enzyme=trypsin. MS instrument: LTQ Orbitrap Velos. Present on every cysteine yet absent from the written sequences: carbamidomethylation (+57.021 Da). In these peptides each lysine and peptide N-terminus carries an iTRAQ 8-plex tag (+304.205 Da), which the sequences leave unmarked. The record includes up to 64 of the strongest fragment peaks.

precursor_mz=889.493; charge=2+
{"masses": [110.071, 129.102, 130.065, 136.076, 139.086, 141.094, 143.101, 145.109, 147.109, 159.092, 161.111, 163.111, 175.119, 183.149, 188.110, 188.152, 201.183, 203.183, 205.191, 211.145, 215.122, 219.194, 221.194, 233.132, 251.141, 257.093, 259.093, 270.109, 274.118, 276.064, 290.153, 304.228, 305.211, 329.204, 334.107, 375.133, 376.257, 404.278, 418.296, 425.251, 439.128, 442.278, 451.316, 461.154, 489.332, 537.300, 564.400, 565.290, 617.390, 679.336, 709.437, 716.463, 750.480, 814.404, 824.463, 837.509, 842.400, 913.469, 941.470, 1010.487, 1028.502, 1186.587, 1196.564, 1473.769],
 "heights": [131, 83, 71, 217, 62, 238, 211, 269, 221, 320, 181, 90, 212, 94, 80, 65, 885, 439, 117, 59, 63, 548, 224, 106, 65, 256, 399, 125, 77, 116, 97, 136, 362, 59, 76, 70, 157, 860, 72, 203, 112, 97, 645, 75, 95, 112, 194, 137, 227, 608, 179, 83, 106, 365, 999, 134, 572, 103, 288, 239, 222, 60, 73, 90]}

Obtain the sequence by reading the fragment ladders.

Precursor m/z = 889.493, charge = 2+, neutral mass = 1776.971 Da.

Take water plus a proton (19.018) as the start and read the y series from the C-terminus:
y1 451.316: +432.298 = K(+304.21)
y2 564.400: +113.084 = L/I
y3 750.480: +186.080 = W
y4 837.509: +87.029 = S
Intact peptide (MH+) less the final y ion: 940.47 = residues left unassigned

b ions read from the N-terminal end; the starting point is a proton (1.007):
b1 404.278: +403.271 = V with the terminal +304.21
b3 679.336: +275.058 = a gap that may be C(+57.02) + D (this step gives no order)
b4 842.400: +163.064 = Y
b5 941.470: +99.070 = V
b6 1028.502: +87.032 = S
Last b -> MH+ - H2O (whole peptide): 731.47 = residues left unassigned

Combined: V[275.058]YVSWLK. These steps give only the mass of each gap. Leu and Ile weigh the same, so both are written L.

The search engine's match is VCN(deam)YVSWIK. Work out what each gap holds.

275.058 = C(cam)N(deam) (calculated 275.058)
Peptide mass: 1776.969 Da (calculated).

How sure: very strong, 99%
Ion assignments:
- b1, 404.278
- y1, 451.316
- b3, 679.336
- b4, 842.400
- a4, 814.404
- whole tag, 305.211
- Imm-W, 159.092
- b5, 941.470
- b6-H2O, 1010.487
- b6, 1028.502
- Imm-Y, 136.076
- y2, 564.400
- y4, 837.509
- internal CN(deam)Y, 439.128
- y3, 750.480
- a5, 913.469
- b7-H2O, 1196.564